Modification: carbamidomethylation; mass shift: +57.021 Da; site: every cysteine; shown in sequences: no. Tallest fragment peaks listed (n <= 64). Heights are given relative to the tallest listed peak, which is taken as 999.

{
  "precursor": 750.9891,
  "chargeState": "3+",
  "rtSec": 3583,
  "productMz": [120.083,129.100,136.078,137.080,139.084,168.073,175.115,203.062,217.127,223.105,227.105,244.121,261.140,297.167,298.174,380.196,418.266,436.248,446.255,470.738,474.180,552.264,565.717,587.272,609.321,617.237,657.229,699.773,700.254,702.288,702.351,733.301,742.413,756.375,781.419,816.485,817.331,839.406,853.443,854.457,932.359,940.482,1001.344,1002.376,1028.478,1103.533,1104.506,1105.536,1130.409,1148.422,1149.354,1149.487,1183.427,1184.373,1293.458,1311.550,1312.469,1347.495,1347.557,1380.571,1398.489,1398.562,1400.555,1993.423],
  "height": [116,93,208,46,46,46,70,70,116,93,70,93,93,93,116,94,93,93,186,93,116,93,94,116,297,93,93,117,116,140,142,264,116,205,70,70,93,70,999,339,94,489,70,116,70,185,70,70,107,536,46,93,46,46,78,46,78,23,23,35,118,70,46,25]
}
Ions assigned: 446.255 = y4 | 609.321 = y5 | 853.443 = y7 | 940.482 = y8 | 470.738 = y8 2+ | 1103.533 = y9 | 552.264 = y9 2+ | 474.180 = b4 | 587.272 = b5 | 702.288 = b6 | 817.331 = b7 | 932.359 = b8 | 1148.422 = b10 | 699.773 = b12 2+ | 129.100 = y1-H2O | 227.105 = b2-NH3 | 1130.409 = b10-H2O | 565.717 = b10-H2O 2+ | 1293.458 = b11-H2O | 120.083 = imm. F | 136.078 = imm. Y | 137.080 = imm. Y 13C
Candidate: KDDDIDDDSEYSPFYGIEK
Probability correct: 0.99
Formula: C98H139N21O40
Mass error: -1.5 ppm
Backbone bonds with an ion: 10 of 18
Measured neutral mass: 2249.945 Da

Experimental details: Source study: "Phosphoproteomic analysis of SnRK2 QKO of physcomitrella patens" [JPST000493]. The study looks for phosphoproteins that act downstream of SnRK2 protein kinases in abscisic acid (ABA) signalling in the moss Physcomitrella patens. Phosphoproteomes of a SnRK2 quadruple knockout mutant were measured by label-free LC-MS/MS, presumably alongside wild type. Sample conditions: organism: Physcomitrella patens. Digestion: trypsin. Spectrometer: TripleTOF 5600.